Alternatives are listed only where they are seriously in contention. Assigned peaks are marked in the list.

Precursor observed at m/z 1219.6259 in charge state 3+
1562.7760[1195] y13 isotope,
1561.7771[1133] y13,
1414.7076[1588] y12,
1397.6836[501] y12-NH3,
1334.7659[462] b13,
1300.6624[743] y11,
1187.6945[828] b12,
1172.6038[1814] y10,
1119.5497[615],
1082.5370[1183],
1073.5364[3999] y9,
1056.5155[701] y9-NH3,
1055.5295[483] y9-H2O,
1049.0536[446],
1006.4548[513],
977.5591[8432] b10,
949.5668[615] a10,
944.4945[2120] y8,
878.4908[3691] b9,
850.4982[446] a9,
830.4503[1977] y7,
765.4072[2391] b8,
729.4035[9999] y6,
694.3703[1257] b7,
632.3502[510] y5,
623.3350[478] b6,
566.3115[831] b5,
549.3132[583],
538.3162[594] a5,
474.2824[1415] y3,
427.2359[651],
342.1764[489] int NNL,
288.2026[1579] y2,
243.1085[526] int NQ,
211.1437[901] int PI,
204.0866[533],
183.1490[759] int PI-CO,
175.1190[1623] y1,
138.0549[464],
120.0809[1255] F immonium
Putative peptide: LALMHGAALVPIFSFGENNLFNQVENTPGTWLR (confident, 99%)
Mods: none
Molecular formula: C168H254N44O46S
Theoretical neutral mass: 3655.8610 Da
Bonds covered: 20 of 32
From protein: 2-acylglycerol O-acyltransferase 2 (Mogat2, Q80W94)
Stretches of unproven order: L1-H5, P11-I12, S14-L20, G29-T30

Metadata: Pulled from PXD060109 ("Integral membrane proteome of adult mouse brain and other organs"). Sampled organism(s): Mus musculus. The sample: genotype: wild type; material: intestine; extract: integral membrane fraction (carbonate-extracted); time: adult. The protease here was trypsin.